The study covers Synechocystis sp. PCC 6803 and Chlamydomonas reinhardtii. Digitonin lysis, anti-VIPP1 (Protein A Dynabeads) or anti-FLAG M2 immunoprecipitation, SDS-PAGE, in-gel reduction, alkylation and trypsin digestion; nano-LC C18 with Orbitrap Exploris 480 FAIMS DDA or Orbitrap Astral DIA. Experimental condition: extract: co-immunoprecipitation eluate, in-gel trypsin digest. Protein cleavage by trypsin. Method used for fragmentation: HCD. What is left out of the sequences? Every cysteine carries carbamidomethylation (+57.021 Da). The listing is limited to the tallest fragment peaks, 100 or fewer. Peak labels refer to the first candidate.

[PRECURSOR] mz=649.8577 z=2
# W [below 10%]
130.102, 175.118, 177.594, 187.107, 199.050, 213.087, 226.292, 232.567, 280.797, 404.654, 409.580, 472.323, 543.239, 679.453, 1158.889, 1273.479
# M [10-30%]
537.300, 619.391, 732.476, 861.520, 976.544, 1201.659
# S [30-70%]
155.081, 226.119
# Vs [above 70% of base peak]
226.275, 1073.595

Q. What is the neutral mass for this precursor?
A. 1297.701 Da, from (m/z − 1.00728) × 2.

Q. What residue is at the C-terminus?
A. R = arginine.

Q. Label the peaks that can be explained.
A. y1 +R 175.118, y4 +ILA 472.323, y5 +F 619.391, y6 +L 732.476, y7 +E 861.520, y8 +D 976.544, y9 +P 1073.595, y9^2 537.300, y11 +GA 1201.659, b2 +PG 155.081, b3 +A 226.119, internal PD 213.087

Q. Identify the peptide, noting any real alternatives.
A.
1. PGAPDELFILAR, 99%

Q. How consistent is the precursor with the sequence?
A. The computed m/z is 649.8588; the error is therefore -1.7 ppm.

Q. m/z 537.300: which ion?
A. The ion y9^2 gives the peak at m/z 537.300; it corresponds to the last 9 residues (PDELFILAR), charge 2+.

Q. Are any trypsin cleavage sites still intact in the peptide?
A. None present.